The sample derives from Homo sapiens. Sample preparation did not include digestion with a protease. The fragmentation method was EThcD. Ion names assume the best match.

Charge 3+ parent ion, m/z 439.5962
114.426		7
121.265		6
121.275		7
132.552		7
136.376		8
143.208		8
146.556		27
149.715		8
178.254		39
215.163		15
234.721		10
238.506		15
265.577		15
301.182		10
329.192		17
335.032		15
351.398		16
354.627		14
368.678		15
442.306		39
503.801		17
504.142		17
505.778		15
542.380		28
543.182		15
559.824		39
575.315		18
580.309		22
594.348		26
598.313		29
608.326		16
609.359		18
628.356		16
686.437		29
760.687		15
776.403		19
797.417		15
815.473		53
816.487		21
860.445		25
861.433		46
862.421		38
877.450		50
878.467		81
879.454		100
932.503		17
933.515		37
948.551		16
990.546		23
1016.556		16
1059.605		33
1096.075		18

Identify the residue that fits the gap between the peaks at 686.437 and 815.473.
Difference 129.036, in line with glutamate (E) (residue mass 129.043).

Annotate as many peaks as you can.
815.473: c8, 559.824: y10^2, 1059.605: c10, 686.437: c7, 542.380: c5, 594.348: c11^2, 990.546: z9+1, 776.403: z7, 609.359: y11^2, 932.503: z8, 215.163: c2-1

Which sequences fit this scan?
VVIGRSGEMIKK
Conf.: 0.99

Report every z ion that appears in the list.
z7 and z8.

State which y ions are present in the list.
y10 and y11.